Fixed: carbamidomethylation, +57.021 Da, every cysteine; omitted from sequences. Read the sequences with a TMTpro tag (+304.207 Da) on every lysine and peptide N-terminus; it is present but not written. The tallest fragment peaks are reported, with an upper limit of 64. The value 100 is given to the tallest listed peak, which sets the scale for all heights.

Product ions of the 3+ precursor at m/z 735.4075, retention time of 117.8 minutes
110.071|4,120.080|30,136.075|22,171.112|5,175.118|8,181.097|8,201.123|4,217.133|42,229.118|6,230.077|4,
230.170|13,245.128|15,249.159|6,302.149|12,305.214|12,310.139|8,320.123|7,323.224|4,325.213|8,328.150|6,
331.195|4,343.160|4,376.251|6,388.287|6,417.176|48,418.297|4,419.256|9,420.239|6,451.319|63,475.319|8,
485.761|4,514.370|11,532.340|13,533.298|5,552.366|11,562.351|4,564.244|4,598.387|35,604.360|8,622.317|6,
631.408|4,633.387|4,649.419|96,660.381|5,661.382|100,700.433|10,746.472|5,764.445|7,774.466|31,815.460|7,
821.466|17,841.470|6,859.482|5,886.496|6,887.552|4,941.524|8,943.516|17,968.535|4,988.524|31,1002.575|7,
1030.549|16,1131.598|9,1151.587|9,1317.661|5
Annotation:
175.118,y1
514.370,y4
700.433,y6
815.460,y7
886.496,y8
943.516,y9
1030.549,y10
1131.598,y11
1317.661,y13
376.251,b1
475.319,b2
604.360,b3
661.382,b4
774.466,b5
887.552,b6
1002.575,b7
633.387,a4
746.472,a5
305.214,tag ion
Plausible peptides:
1. AVEGLLDATSGADADLLLR [0.99]
Molecular formula: C89[13C]7H163N23[15N]2O33
Precursor mass error: -0.6 ppm
Protein: CCR4-NOT transcription complex subunit 1 (Cnot1, Q6ZQ08)
Position in protein: 1664-1682
Taxon: Mus musculus
Residues the ladder does not order: A14-D15

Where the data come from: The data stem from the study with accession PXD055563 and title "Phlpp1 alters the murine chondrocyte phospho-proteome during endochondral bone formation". Material from Mus musculus was analysed. The sample: material: chondrocytes; extract: total protein (unenriched); fraction: 11. Digestion of the proteins employed trypsin. MS used: Orbitrap Fusion Lumos.